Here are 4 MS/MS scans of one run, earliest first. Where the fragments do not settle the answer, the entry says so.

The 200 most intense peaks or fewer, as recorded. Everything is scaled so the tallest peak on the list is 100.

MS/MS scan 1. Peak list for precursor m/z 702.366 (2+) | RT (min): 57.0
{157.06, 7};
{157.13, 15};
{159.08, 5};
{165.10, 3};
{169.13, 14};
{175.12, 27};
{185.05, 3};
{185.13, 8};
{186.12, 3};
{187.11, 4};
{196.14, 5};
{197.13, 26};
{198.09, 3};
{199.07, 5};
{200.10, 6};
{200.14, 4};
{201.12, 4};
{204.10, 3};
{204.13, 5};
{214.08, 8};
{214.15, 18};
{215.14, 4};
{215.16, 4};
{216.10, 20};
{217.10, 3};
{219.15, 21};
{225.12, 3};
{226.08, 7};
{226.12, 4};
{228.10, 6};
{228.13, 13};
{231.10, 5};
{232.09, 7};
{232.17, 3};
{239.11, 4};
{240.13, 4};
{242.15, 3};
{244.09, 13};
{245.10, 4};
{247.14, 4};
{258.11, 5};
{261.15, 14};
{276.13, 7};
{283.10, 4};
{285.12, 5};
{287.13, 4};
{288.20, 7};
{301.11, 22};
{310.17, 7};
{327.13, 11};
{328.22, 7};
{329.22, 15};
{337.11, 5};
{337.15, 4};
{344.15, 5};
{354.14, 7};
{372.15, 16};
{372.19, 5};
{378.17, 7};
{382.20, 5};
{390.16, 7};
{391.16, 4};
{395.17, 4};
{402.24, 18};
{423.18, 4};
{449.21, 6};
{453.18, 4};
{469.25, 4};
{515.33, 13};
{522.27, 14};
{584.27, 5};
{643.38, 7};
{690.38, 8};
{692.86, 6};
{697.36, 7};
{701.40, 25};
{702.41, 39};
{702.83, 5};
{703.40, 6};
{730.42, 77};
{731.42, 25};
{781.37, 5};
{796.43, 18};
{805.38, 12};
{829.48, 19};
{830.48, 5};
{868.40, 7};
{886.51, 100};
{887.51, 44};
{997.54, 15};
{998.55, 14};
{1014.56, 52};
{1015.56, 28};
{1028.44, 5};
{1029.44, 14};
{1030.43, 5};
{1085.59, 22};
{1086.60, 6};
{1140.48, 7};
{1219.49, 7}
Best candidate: SGSSAQGVSQINLR (99%)
Explained intensity: 56%
Fragment annotation: 159.08 (internal SA), 175.12 (y1), 187.11 (internal VS), 198.09 (internal SQ-18), 200.10 (internal AQ), 200.14 (internal IN-28), 204.10 (a3), 214.08 (b3-18), 214.15 (internal QI-28), 215.16 (internal QI-28+i), 216.10 (internal SQ), 217.10 (internal SQ+i), 228.13 (internal IN), 232.09 (b3), 242.15 (internal QI), 287.13 (internal SAQ), 288.20 (y2), 301.11 (b4-18), 344.15 (internal SAQG), 372.15 (b5-18), 390.16 (b5), 402.24 (y3), 515.33 (y4), 643.38 (y5), 730.42 (y6), 731.42 (y6+i), 829.48 (y7), 830.48 (y7+i), 886.51 (y8), 887.51 (y8+i), 997.54 (y9-17), 998.55 (y9-17+i), 1014.56 (y9), 1015.56 (y9+i), 1085.59 (y10), 1086.60 (y10+i)

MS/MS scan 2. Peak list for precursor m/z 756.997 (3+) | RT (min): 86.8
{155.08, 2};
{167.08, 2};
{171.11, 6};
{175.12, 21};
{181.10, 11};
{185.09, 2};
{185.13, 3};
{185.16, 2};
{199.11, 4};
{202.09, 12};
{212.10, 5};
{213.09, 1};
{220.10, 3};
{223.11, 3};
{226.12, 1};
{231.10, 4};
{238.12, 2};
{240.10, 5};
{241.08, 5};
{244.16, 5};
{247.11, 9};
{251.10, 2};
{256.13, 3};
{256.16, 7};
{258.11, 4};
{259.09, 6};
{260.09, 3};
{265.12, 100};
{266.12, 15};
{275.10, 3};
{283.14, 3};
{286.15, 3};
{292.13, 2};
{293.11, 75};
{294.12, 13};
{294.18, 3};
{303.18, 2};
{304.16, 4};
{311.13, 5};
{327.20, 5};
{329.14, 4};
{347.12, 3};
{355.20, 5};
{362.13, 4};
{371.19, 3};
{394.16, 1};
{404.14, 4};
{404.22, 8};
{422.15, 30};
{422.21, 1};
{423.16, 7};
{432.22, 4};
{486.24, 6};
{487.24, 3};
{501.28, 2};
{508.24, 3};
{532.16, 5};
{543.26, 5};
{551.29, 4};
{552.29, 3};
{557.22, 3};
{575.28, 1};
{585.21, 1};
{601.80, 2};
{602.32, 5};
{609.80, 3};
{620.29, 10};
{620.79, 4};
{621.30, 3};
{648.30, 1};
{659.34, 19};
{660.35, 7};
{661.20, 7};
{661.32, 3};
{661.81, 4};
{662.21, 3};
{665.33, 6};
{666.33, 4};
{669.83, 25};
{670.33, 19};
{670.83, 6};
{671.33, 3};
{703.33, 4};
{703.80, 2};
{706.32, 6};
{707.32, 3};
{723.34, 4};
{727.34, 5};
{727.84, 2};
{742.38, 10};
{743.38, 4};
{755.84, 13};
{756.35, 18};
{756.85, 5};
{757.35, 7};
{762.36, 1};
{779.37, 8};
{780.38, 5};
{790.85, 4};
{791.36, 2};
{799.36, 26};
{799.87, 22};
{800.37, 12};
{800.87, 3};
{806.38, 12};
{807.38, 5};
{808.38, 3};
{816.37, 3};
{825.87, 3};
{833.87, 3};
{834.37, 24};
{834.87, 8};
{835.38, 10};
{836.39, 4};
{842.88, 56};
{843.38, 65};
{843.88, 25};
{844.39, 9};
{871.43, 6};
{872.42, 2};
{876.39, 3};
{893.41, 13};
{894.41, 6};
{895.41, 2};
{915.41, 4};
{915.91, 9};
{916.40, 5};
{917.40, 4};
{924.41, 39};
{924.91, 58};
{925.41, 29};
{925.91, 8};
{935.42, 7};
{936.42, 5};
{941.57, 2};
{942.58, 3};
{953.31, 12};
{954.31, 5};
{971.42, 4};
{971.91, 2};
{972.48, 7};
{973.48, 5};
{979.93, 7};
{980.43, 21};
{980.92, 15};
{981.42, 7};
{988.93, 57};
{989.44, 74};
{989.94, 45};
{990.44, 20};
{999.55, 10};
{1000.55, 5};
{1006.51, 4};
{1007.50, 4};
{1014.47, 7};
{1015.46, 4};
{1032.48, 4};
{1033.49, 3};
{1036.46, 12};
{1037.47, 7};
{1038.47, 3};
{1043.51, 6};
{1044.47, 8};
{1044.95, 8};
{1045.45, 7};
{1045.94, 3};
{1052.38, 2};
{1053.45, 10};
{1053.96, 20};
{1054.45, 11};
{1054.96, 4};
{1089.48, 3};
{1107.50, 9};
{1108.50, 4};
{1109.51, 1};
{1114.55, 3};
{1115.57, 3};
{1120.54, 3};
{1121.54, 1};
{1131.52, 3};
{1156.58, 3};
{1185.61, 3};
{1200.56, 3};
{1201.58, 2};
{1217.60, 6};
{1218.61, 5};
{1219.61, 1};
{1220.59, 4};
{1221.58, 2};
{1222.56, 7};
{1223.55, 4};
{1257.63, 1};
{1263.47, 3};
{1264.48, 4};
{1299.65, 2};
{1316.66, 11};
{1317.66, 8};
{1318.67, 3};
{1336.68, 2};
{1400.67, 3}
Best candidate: YEEYSSGDVPNLNNNFTQR + a sodium ion in place of a proton (+21.982 Da) (site open) (90%)
Fragment annotation: 175.12 (y1), 212.10 (internal PN), 223.11 (internal YS-28), 231.10 (internal EE-28), 241.08 (internal EE-18), 251.10 (internal YS), 259.09 (internal EE), 265.12 (a2), 266.12 (a2+i), 275.10 (b2-18), 286.15 (y2-17), 293.11 (b2), 294.12 (b2+i), 303.18 (y2), 394.16 (a3), 404.14 (b3-18), 404.22 (y3), 422.15 (b3), 423.16 (b3+i), 551.29 (y4), 552.29 (y4+i), 648.30 (y5-17), 665.33 (y5), 666.33 (y5+i), 727.34 (y12^2), 727.84 (y12^2+i), 779.37 (y6), 780.38 (y6+i), 790.85 (y14-17^2), 791.36 (y14-17^2+i), 799.36 (y14^2), 799.87 (y14^2+i), 800.37 (y14^2+2i), 800.87 (y14^2+3i), 833.87 (y15-18^2), 834.37 (y15-17^2), 834.87 (y15-17^2+i), 842.88 (y15^2), 843.38 (y15^2+i), 843.88 (y15^2+2i), 844.39 (y15^2+3i), 876.39 (y7-17), 893.41 (y7), 894.41 (y7+i), 915.41 (y16-18^2), 915.91 (y16-17^2), 924.41 (y16^2), 924.91 (y16^2+i), 925.41 (y16^2+2i), 925.91 (y16^2+3i), 953.31 (b8), 954.31 (b8+i), 979.93 (y17-18^2), 980.43 (y17-17^2), 980.92 (y17-17^2+i), 981.42 (y17-17^2+2i), 988.93 (y17^2), 989.44 (y17^2+i), 989.94 (y17^2+2i), 990.44 (y17^2+3i), 1006.51 (y8), 1007.50 (y8+i), 1044.95 (y18-17^2), 1045.45 (y18-17^2+i), 1045.94 (y18-17^2+2i), 1052.38 (b9), 1053.45 (y18^2), 1053.96 (y18^2+i), 1054.45 (y18^2+2i), 1054.96 (y18^2+3i), 1120.54 (y9), 1121.54 (y9+i), 1200.56 (y10-17), 1217.60 (y10), 1218.61 (y10+i), 1219.61 (y10+2i), 1263.47 (b11), 1264.48 (b11+i), 1299.65 (y11-17), 1316.66 (y11), 1317.66 (y11+i), 1318.67 (y11+2i)

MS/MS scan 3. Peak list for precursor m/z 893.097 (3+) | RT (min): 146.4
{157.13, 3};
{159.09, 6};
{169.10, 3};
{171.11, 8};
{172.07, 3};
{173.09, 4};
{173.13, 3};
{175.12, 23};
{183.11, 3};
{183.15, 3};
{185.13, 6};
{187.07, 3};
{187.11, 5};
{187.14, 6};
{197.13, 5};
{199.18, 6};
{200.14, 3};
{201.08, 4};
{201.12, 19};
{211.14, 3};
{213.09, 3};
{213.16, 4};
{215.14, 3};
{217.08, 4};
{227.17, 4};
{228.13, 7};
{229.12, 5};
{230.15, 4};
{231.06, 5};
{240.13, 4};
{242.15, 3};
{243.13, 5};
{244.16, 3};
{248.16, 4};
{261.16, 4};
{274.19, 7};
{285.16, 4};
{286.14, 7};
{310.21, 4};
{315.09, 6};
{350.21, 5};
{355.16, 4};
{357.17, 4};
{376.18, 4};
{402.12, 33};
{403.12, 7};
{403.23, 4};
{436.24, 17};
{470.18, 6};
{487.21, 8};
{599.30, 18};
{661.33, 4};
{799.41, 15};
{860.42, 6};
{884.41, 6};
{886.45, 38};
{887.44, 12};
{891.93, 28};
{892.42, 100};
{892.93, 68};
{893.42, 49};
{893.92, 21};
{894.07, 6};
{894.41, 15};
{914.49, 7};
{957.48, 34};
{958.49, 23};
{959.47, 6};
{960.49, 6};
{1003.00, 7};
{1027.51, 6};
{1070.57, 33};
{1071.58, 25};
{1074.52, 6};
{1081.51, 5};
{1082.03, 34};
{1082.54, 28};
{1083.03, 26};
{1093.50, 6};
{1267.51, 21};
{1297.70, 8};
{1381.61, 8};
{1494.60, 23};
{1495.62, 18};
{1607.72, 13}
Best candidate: DDNGISASELQDLGGIIASSLYSTTK with a sodium ion in place of a proton (+21.982 Da) (unlocalised) (90%)
Fragment annotation: 157.13 (internal IA-28), 171.11 (internal GI), 172.07 (internal NG), 173.13 (internal IS-28), 183.11 (internal IS-18), 185.13 (internal IA), 199.18 (internal II-28), 201.12 (internal IS), 227.17 (internal II), 228.13 (internal LGG), 229.12 (internal DL), 230.15 (y2-18), 231.06 (b2), 242.15 (internal LQ), 248.16 (y2), 286.14 (internal DLG), 357.17 (internal LQD), 402.12 (b4), 403.12 (b4+i), 436.24 (y4), 599.30 (y5), 799.41 (y7), 886.45 (y8), 887.44 (y8+i), 957.48 (y9), 958.49 (y9+i), 959.47 (y18^2), 1003.00 (y19^2), 1070.57 (y10), 1082.03 (y21^2), 1082.54 (y21^2+i), 1267.51 (b12), 1297.70 (y13), 1494.60 (b15), 1607.72 (b16)

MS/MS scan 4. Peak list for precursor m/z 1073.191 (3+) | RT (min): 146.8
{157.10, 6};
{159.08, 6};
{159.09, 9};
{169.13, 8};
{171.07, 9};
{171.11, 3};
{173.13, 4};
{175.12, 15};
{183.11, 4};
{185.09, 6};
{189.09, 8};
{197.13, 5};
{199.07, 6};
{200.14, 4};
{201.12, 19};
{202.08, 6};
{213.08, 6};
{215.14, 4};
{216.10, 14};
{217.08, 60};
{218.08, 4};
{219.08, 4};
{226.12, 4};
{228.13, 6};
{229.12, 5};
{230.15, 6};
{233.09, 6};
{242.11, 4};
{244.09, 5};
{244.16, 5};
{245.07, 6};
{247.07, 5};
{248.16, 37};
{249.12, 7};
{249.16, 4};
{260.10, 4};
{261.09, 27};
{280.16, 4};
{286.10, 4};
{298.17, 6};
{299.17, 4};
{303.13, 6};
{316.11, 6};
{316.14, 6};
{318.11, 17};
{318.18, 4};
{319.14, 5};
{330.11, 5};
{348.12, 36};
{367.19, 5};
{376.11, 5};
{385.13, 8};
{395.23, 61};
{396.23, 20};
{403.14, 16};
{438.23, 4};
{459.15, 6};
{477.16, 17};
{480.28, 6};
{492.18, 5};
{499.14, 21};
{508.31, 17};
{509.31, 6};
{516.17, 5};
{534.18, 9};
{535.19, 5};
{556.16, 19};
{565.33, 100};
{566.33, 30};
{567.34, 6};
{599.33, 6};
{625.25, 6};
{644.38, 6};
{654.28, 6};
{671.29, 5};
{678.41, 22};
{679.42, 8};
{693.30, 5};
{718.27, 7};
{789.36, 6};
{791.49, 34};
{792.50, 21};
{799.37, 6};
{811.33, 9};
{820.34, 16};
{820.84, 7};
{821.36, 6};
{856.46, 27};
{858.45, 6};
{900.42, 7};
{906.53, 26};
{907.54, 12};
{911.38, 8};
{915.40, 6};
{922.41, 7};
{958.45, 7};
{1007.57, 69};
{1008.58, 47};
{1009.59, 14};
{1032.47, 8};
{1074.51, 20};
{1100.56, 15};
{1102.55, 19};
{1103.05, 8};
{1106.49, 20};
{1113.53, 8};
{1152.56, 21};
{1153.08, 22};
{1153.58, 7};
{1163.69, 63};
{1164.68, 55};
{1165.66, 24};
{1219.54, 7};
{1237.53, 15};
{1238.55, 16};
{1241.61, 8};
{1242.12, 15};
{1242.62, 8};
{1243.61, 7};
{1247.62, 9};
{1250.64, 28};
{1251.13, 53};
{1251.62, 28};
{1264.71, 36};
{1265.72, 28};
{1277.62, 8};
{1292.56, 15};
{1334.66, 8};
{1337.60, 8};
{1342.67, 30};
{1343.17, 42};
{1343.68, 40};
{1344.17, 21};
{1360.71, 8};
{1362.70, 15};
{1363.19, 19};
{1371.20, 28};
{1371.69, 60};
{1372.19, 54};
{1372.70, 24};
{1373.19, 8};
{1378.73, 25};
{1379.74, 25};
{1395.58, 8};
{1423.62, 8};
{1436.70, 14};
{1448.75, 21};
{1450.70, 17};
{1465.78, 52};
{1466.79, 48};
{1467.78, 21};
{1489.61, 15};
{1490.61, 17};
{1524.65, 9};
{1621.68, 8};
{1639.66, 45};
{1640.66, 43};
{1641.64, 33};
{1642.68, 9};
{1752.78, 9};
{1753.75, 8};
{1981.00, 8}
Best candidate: not identified

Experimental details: Cleavage enzyme: trypsin. MS/MS acquired on Q Exactive.